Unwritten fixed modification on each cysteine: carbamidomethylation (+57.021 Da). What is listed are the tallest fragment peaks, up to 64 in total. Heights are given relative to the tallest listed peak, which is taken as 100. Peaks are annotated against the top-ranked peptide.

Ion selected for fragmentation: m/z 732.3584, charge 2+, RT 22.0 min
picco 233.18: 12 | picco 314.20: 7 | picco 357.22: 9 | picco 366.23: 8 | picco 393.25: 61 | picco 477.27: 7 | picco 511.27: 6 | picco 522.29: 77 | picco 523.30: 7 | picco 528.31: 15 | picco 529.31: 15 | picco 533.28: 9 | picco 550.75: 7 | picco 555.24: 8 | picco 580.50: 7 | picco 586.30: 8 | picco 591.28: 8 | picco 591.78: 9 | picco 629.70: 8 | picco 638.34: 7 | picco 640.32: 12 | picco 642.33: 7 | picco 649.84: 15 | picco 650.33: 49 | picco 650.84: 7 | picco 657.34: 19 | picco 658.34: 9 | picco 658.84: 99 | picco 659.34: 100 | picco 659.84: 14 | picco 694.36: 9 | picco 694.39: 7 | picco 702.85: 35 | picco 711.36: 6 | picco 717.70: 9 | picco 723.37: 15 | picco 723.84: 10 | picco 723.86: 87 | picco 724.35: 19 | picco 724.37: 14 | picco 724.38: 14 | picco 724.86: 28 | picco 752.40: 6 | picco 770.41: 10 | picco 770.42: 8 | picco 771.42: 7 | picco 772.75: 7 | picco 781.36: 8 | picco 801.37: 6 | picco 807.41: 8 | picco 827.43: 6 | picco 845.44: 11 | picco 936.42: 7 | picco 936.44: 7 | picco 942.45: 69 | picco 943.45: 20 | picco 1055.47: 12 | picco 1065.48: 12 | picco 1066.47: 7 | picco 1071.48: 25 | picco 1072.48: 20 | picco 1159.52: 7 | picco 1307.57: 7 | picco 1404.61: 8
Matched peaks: 393.25 is y3 +ARF, 522.29 is y4 +E, 694.36 is y6 +GD, 807.41 is y7 +L, 936.42 is y8 +E, 1065.48 is y9 +E, 533.28 is y9++, 1307.57 is y11 +IE, 528.31 is b4, 657.34 is b5 +E, 770.41 is b6 +L, 827.43 is b7 +G, 942.45 is b8 +D, 1071.48 is b9 +E, 649.84 is b11++ +AR, 511.27 is b4-NH3, 640.32 is b5-NH3, 752.40 is b6-H2O, 723.37 is precursor-H2O++, 523.30 is y4 isotope, 658.34 is b5 isotope, 943.45 is b8 isotope, 1066.47 is y9 isotope, 1072.48 is b9 isotope
Rank 1: RIEEELGDEARF [0.99]
Elemental formula: C62H98N18O23
Precursor error: -2.0 ppm
Intensity explained: 39%
From protein: Gamma-enolase (ENO2, P09104)
Location: 412-423
Taxon: Homo sapiens
Observed mass: 1462.702 Da
Cleavage: one end was not made by the enzyme
Residues whose order the peaks leave open: I2-E3, A10-R11

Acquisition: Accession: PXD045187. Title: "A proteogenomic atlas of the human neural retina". Sampled organism(s): Homo sapiens. Proteogenomic atlas of the healthy human neural retina, combining long-read RNA sequencing, whole-genome sequencing and shotgun proteomics to find novel transcript and protein isoforms. Neural retina from three donors without visual impairment was digested with several proteases to maximise coverage and searched against a custom database of predicted novel open reading frames. Experimental condition: material: neural retina; clinical group: healthy (no visual impairment). The protein sample was treated with chymotrypsin for digestion. Data were collected on timsTOF Pro 2. Expect fragment mass errors of up to 0.5 m/z.